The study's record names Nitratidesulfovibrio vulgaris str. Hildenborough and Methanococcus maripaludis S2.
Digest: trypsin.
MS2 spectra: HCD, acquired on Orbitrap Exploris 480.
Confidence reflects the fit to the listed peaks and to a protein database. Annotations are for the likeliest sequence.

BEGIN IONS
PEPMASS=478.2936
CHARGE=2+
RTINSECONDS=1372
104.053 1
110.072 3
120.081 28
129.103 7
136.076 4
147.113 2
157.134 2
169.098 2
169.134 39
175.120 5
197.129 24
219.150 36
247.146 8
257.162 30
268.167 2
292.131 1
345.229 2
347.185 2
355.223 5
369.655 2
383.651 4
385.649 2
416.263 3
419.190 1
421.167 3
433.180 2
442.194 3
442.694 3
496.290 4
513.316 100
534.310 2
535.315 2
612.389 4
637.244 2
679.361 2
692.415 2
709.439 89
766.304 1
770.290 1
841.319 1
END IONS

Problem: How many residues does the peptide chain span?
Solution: Peptide length = 9 residues.

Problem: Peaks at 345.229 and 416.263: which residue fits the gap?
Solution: With a residue mass of 71.037, alanine (A) matches the gap of 71.034.

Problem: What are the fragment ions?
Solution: 120.081 = Imm-F | 169.098 = int. PA | 169.134 = int. VP-CO | 175.120 = y1 | 197.129 = int. VP | 219.150 = a2 | 247.146 = b2 | 257.162 = y5^2 | 268.167 = int. VPA | 345.229 = y3 | 355.223 = y7^2 | 416.263 = y4 | 496.290 = y5-NH3 | 513.316 = y5 | 612.389 = y6 | 692.415 = b7-H2O | 709.439 = y7

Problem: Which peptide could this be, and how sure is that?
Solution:
* FVPVPAVAR, 0.99

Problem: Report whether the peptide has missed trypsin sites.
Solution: No site was missed.